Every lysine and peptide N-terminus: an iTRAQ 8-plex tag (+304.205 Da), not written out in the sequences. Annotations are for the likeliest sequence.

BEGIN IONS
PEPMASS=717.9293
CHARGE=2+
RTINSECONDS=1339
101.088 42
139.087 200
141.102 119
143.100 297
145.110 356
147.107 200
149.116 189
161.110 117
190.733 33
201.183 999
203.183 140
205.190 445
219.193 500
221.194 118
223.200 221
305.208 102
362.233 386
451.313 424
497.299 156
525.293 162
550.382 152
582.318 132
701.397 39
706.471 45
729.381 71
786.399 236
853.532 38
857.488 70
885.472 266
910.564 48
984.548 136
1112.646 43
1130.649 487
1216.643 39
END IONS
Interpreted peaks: {"y1 +K": 451.313, "y2 +V": 550.382, "y4 +GV": 706.471, "y5 +F": 853.532, "y6 +G": 910.564, "b1 +G": 362.233, "b2 +Y": 525.293, "b3 +G": 582.318, "b4 +F": 729.381, "b5 +G": 786.399, "b6 +V": 885.472, "b7 +V": 984.548, "a2": 497.299, "tag ion": 305.208}
Top hit: GYGFGVVK - 99%
Monoisotopic mass: 1433.8492 Da
Precursor mass error: -3.6 ppm
Matched intensity: 34%
Order not fixed by the main ion series: none

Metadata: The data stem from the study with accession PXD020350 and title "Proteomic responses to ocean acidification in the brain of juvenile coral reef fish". Sample: Acanthochromis polyacanthus. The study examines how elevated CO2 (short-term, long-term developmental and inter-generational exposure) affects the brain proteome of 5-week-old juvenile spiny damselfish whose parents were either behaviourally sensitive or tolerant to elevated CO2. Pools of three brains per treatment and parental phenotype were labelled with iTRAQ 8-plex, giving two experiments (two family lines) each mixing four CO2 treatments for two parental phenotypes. Experimental condition: material: whole brain; time: juvenile, 5 weeks old; extract: protein, tryptic peptides, SCX fractionated; mixed channels: control and elevated CO2 (short-term, long-term, inter-generational) for sensitive and tolerant parental phenotypes. Cleavage enzyme: trypsin. The instrument in this experiment was Q Exactive HF.